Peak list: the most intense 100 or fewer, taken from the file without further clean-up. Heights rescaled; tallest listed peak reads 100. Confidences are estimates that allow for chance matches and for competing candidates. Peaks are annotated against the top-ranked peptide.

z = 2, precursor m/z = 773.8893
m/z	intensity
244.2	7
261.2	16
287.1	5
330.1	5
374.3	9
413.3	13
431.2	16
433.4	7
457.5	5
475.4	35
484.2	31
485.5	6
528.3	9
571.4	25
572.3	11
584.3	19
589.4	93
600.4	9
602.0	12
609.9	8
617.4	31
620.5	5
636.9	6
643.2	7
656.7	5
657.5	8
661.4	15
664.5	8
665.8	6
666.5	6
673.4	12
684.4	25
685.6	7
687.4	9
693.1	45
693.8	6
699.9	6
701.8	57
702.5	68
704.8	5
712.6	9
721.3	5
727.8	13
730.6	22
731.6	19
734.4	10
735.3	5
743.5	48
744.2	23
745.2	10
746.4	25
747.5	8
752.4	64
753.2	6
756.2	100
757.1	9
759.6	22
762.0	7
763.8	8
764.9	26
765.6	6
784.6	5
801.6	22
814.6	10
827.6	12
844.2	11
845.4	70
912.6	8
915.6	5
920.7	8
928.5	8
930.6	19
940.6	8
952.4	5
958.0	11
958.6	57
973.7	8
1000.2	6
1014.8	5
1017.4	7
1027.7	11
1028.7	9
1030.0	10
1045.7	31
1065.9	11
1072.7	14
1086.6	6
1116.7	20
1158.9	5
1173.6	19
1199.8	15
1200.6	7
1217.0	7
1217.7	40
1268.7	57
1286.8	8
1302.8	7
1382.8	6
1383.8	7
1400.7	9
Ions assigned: y2 +NK at 261.2, y3 +L at 374.3, y4 +T at 475.4, y5 +N at 589.4, y6 +L at 702.5, y7 +V at 801.6, y8 +E at 930.6, y9 +D at 1045.7, y10 +A at 1116.7, y11 +T at 1217.7, y12^2 +Q at 673.4, y13^2 +G at 701.8, b3 +[Carbamyl]-TGQ at 330.1, b4 +T at 431.2, b6 +AD at 617.4, b7 +E at 746.4, b8 +V at 845.4, b9 +L at 958.6, b10 +N at 1072.7, b11 +T at 1173.6, b12 +L at 1286.8, b13 +N at 1400.7, y2-17 at 244.2, y5-18 at 571.4, y6-18 at 684.4, y7-17 at 784.6, y8-18 at 912.6, y9-18 at 1027.7, y11-18 at 1199.8, b4-18 at 413.3, b5-18 at 484.2, b9-18 at 940.6, b12-18 at 1268.7, b13-18 at 1382.8, b13-17 at 1383.8, b6-17 or y11-18^2 at 600.4, precursor-18^2 at 764.9, y5-18 isotope at 572.3, b7 isotope at 747.5, y9-18 isotope at 1028.7
Top hit: [Carbamyl]-TGQTADEVLNTLNK, 0.90
Mods: carbamylation on the N-terminus; Formula: C63H107N19O26; Calculated mass: 1545.7635 Da; Organism: Bacillus subtilis; Observed mass: 1545.764 Da; Residues whose order the peaks leave open: none

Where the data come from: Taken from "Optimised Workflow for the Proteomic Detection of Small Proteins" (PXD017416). The sample was sourced from Bacillus subtilis subsp. subtilis str. 168. The sample: strain: 168 trp+; material: cells; extract: Lys-C digest; method: LTQ Orbitrap Elite, CID. Peptide fragmentation: CID. Low-resolution MS/MS; allow 0.5 m/z on fragment masses.